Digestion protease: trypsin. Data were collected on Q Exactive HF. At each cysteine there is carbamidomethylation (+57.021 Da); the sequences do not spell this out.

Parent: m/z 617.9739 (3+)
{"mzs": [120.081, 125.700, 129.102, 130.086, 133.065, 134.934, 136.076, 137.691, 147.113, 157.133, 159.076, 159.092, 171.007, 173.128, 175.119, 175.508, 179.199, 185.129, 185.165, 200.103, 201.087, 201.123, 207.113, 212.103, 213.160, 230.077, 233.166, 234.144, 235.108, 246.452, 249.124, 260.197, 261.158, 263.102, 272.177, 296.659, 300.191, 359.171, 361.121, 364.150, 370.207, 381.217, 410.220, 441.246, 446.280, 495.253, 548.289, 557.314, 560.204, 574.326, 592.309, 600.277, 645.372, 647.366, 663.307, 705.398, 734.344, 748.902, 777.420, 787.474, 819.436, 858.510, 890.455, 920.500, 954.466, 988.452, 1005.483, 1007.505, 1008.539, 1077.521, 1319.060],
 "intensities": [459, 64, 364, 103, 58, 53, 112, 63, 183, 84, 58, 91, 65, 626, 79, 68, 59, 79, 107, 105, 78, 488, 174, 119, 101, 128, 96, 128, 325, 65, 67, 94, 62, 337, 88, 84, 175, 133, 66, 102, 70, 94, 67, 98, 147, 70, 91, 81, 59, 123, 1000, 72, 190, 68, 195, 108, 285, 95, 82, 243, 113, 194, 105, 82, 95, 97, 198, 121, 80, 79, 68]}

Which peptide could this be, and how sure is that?
SGKFQDAIDNMAQWLK - almost certain, 99%

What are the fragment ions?
  147.113 y1 +K
  260.197 y2 +L
  446.280 y3 +W
  574.326 y4 +Q
  645.372 y5 +A
  890.455 y7 +NM
  1005.483 y8 +D
  548.289 b5
  663.307 b6 +D
  734.344 b7 +A
  129.102 y1-H2O
  130.086 y1-NH3
  557.314 y4-NH3
  988.452 y8-NH3
  359.171 b7-NH3 2+
  361.121 DNM internal
  120.081 imm(F)
  159.092 imm(W)

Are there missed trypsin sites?
Yes; the enzyme missed 1, after K3.

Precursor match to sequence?
Error +0.7 ppm vs. calculated m/z 617.9734.

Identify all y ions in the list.
y1, y2, y3, y4, y5, y7 and y8.